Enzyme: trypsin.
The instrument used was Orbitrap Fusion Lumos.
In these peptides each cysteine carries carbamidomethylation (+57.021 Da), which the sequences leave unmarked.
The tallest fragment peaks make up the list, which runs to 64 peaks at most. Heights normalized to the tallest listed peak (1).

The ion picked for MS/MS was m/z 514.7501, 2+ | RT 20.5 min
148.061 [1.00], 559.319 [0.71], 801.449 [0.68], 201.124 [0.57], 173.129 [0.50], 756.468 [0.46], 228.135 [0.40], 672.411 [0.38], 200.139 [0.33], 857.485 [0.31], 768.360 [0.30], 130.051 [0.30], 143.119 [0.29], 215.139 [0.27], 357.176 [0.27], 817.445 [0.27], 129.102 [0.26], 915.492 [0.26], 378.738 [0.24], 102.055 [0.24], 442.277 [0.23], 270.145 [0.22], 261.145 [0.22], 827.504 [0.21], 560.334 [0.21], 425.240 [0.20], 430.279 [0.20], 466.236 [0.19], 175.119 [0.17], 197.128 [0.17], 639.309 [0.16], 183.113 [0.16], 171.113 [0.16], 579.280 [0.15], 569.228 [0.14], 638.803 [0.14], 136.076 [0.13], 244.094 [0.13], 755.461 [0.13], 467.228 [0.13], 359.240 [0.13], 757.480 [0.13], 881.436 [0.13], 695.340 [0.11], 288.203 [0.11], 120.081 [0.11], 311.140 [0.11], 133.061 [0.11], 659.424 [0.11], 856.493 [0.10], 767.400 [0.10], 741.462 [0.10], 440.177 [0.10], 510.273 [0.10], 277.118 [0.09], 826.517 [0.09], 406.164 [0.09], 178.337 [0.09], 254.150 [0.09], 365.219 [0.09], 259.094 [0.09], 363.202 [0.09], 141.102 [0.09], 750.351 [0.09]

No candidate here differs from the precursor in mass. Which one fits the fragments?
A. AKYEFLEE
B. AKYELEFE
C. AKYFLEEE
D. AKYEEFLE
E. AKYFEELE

Select E (AKYFEELE). A count of matched b and y ions gives 5 for A, 4 for B, 5 for C, 6 for D and 8 for E.

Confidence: 99%
Annotation:
102.055  imm E
120.081  imm F
130.051  y1-H2O+
136.076  imm Y
148.061  y1+
183.113  b2-NH3+
200.139  b2+
261.145  y2+
363.202  b3+
510.273  b4+
569.228  internal-YFEE
639.309  b5+
750.351  b6-H2O+
768.360  b6+
881.436  b7+